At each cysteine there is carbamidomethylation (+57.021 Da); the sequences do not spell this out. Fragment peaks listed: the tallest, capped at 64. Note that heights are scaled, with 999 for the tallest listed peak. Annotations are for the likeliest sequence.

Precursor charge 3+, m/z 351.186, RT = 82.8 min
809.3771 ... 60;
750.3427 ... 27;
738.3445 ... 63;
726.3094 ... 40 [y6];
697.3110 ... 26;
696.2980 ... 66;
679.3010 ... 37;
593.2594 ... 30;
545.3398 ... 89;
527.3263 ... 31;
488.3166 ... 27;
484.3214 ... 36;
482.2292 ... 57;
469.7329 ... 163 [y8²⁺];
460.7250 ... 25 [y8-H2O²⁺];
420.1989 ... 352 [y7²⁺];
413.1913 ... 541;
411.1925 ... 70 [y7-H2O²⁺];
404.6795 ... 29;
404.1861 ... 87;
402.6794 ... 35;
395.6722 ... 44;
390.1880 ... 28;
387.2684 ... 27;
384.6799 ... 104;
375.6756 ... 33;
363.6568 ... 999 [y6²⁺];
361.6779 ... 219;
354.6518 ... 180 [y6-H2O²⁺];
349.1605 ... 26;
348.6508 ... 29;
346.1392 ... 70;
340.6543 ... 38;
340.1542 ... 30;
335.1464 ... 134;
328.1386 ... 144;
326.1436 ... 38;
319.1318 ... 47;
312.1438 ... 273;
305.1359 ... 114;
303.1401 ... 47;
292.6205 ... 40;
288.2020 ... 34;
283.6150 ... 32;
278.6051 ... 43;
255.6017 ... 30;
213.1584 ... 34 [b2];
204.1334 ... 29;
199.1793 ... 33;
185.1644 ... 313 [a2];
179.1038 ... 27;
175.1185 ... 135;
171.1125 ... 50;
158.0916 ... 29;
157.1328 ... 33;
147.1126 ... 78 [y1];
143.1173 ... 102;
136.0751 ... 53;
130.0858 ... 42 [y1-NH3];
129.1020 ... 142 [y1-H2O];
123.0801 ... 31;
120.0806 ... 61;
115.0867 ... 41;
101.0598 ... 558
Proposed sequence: LVLQIDNAK, carrying a calcium ion in place of two protons (+37.947 Da) at an undetermined site (medium)

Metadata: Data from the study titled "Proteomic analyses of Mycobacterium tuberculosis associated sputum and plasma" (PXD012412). The study's record names Mycobacterium tuberculosis and Homo sapiens. Experimental condition: extract: FASP tryptic digest. Peptides were produced with trypsin as the protease. Mass spectrometer Q Exactive, fragmentation HCD.